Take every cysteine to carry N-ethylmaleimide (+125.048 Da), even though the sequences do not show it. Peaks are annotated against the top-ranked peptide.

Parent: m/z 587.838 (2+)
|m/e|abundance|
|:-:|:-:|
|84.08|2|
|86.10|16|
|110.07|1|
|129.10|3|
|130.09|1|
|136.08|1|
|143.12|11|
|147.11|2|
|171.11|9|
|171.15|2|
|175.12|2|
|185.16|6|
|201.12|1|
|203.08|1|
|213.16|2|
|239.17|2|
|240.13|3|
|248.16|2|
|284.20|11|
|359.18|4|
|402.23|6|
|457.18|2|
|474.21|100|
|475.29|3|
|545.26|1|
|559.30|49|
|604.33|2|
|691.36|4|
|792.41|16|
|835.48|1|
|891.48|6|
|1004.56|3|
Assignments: 84.08 -> Imm-K-NH3, 86.10 -> Imm-L/I, 129.10 -> y1-H2O, 130.09 -> y1-NH3, 143.12 -> a2, 147.11 -> y1, 171.11 -> b2, 248.16 -> y2, 284.20 -> b3, 475.29 -> y5, 604.33 -> y6, 691.36 -> y7, 792.41 -> y8, 891.48 -> y9, 1004.56 -> y10
Best match: GILVTSEGGITK (confidence 0.99)
Modified residues: none
Chemical formula: C51H91N13O18
Calculated mass: 1173.6605 Da
Backbone bonds with an ion: 8 of 11
Species: Rattus norvegicus

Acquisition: The sample material stems from Rattus norvegicus. The enzyme used for digestion was trypsin. The mass spectrometer used for acquisition was Q Exactive HF.